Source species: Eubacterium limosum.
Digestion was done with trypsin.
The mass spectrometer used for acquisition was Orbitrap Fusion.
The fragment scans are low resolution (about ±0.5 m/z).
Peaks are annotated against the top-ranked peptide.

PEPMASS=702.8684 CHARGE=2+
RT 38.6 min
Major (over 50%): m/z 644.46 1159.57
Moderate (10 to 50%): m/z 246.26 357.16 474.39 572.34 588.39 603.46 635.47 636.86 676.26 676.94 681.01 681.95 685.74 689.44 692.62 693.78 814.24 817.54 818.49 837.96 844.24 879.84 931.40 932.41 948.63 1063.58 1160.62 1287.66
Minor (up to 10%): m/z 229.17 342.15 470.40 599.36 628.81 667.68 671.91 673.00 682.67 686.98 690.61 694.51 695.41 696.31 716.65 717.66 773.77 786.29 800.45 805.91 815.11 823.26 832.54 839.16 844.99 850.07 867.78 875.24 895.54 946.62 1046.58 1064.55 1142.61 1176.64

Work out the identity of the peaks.
* 246.26 = y2 +KV
* 474.39 = y4 +DL
* 716.65 = y6 +EI
* 817.54 = y7 +T
* 948.63 = y8 +M
* 1063.58 = y9 +D
* 1176.64 = y10 +L
* 342.15 = b3 +DLL
* 588.39 = b5 +DM
* 689.44 = b6 +T
* 818.49 = b7 +E
* 931.40 = b8 +I
* 1159.57 = b10 +DL
* 1287.66 = b11 +K
* 644.46 = b11^2+
* 800.45 = b7-18 or y7-17
* 693.78 = precursor-18^2+
* 690.61 = b6 isotope
* 932.41 = b8 isotope
* 1064.55 = y9 isotope
* 1160.62 = b10 isotope

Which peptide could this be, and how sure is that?
1. DLLDMTEIDLKV, secure, 99%

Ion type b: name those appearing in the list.
b3, b5, b6, b7, b8, b10 and b11.

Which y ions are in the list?
y2, y4, y6, y7, y8, y9 and y10.

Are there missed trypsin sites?
1, after K11.